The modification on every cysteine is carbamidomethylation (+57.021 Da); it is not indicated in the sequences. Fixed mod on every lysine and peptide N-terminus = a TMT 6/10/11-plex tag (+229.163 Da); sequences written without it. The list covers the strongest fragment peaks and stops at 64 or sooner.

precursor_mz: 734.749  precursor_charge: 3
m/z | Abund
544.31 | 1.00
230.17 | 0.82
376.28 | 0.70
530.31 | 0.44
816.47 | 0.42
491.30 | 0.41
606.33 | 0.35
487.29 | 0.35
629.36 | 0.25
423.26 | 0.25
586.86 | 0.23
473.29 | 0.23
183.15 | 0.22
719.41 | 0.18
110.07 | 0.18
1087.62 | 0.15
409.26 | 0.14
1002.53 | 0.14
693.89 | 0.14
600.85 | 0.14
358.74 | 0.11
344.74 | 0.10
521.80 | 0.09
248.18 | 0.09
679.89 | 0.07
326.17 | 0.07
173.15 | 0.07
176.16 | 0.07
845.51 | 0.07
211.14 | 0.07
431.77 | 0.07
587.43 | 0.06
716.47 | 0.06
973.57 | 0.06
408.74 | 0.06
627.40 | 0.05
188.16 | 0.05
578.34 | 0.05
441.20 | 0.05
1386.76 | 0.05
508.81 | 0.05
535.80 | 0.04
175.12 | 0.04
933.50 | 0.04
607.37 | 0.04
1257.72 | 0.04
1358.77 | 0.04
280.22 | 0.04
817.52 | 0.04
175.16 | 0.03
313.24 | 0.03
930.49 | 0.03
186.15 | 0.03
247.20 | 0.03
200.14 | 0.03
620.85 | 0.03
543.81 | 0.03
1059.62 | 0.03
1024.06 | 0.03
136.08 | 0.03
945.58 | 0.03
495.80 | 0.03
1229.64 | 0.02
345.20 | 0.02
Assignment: KEEQNIGEPLDDK
Confidence: 0.99
Modified residues: only the fixed ones
Calculated mass: 2201.2148 Da
Share of listed intensity explained: 75%
Bond coverage: 12 of 12
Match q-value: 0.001
Measured neutral mass: 2201.225 Da
Order not shown by the fragments: none
Explained peaks: 544.31 b(5)++, 230.17 intact tag, 376.28 y(1), 816.47 y(5), 491.30 y(2), 606.33 y(3), 487.29 b(4)++, 629.36 b(7)++, 423.26 b(3)++, 473.29 y(2)-H2O, 183.15 int(PL-CO), 719.41 y(4), 1087.62 b(5), 1002.53 y(7), 693.89 b(8)++, 600.85 b(6)++, 358.74 b(2)++, 326.17 int(PLD), 845.51 b(3), 211.14 int(PL), 587.43 b(1), 716.47 b(2), 973.57 b(4), 408.74 y(5)++, 441.20 int(PLDD), 1386.76 b(8), 535.80 b(5)-NH3++, 1257.72 b(7), 1358.77 a(8), 817.52 a(3), 620.85 b(7)-NH3++, 1059.62 a(5), 945.58 a(4)

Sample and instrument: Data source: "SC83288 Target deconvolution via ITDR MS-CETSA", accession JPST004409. The sample was taken from Plasmodium falciparum. Sample details: run type: fraction series; material: live cells; treatment: SC83288 dose series and vehicle (DMSO); thermal challenge temperature: 37 °C; TMT channels: 10-point SC83288 concentration range and DMSO; fraction: 8. Protease used: trypsin. Instrument used: Q Exactive. Fragmentation used: HCD.